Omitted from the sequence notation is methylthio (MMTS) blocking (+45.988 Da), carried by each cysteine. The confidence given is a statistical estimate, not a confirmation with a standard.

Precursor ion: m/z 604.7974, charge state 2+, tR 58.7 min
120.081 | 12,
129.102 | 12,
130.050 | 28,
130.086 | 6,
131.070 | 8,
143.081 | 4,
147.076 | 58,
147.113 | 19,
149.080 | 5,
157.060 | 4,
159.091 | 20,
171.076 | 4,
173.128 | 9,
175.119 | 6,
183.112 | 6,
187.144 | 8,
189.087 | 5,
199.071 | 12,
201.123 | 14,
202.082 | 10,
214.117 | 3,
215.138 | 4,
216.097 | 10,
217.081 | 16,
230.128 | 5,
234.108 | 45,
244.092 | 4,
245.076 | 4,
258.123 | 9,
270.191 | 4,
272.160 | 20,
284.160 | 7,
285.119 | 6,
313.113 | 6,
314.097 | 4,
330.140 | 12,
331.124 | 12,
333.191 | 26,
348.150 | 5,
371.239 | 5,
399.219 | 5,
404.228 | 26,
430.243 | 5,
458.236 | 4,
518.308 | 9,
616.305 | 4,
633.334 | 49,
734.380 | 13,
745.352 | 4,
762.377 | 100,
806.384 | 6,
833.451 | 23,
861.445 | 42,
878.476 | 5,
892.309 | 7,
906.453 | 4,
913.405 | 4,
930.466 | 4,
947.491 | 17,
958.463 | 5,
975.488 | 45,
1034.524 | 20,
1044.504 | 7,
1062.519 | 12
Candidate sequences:
1) RLTFDEVNSQ [very strong]
Modifications: none; Molecular formula: C51H81N15O19; Mass error: -2.5 ppm; Bond coverage: 8 of 9; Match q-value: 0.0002; From protein: 33 kDa subunit of oxygen evolving system of photosystem II (AXG93_4295s1910, A0A176WD99); Location: 88-97; Organism: Marchantia polymorpha; Neutral mass: 1207.580 Da; Stretches of unproven order: R1-L2
Matched peaks:
120.081 | 12 (imm. F),
129.102 | 12 (n/a),
130.050 | 28 (y1-NH3),
130.086 | 6 (n/a),
131.070 | 8 (n/a),
143.081 | 4 (n/a),
147.076 | 58 (y1),
147.113 | 19 (n/a),
149.080 | 5 (n/a),
157.060 | 4 (n/a),
159.091 | 20 (n/a),
171.076 | 4 (n/a),
173.128 | 9 (n/a),
175.119 | 6 (n/a),
183.112 | 6 (n/a),
187.144 | 8 (int. LT-CO),
189.087 | 5 (n/a),
199.071 | 12 (n/a),
201.123 | 14 (n/a),
202.082 | 10 (int. NS),
214.117 | 3 (int. VN),
215.138 | 4 (int. LT),
216.097 | 10 (y2-H2O),
217.081 | 16 (y2-NH3),
230.128 | 5 (n/a),
234.108 | 45 (y2),
244.092 | 4 (n/a),
245.076 | 4 (int. DE),
258.123 | 9 (n/a),
270.191 | 4 (b2),
272.160 | 20 (n/a),
284.160 | 7 (n/a),
285.119 | 6 (n/a),
313.113 | 6 (n/a),
314.097 | 4 (n/a),
330.140 | 12 (y3-H2O),
331.124 | 12 (y3-NH3),
333.191 | 26 (n/a),
348.150 | 5 (y3),
371.239 | 5 (b3),
399.219 | 5 (n/a),
404.228 | 26 (n/a),
430.243 | 5 (n/a),
458.236 | 4 (n/a),
518.308 | 9 (b4),
616.305 | 4 (b5-NH3),
633.334 | 49 (b5),
734.380 | 13 (a6),
745.352 | 4 (b6-NH3),
762.377 | 100 (b6),
806.384 | 6 (n/a),
833.451 | 23 (a7),
861.445 | 42 (b7),
878.476 | 5 (n/a),
892.309 | 7 (n/a),
906.453 | 4 (n/a),
913.405 | 4 (n/a),
930.466 | 4 (n/a),
947.491 | 17 (a8),
958.463 | 5 (b8-NH3),
975.488 | 45 (b8),
1034.524 | 20 (a9),
1044.504 | 7 (b9-H2O),
1062.519 | 12 (b9)

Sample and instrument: Sample source (organism): Marchantia polymorpha. The peptides come from proteins digested with trypsin. The instrument was Orbitrap Exploris 480, and the fragmentation method was HCD.